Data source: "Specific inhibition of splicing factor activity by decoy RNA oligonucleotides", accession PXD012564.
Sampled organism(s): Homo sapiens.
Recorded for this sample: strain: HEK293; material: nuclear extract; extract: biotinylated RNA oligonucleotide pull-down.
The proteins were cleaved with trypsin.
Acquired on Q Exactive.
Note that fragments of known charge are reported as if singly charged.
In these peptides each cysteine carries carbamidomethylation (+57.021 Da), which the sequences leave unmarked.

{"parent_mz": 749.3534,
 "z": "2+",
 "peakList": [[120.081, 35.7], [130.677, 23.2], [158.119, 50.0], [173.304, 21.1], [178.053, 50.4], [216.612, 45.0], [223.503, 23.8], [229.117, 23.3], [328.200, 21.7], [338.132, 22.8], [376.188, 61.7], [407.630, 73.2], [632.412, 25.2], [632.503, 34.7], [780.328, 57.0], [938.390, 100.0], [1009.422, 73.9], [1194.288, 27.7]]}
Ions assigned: 780.33 (y7); 938.39 (y9 +SA); 1009.42 (y10 +A); 229.12 (b2 +DI); 376.19 (b3 +F); 120.08 (imm. F)
Best hit: DIFLASASCDGSVR
Assignment confidence: 90%
Formula: C62H100N18O23S; Calculated mass: 1496.6929 Da; Mass error: -0.5 ppm; Share of listed intensity explained: 46%; Cleavages seen: 5 of 13; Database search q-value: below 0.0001; From protein: WD repeat and HMG-box DNA-binding protein 1 (WDHD1, O75717); Residues: 148-161; Neutral mass: 1496.692 Da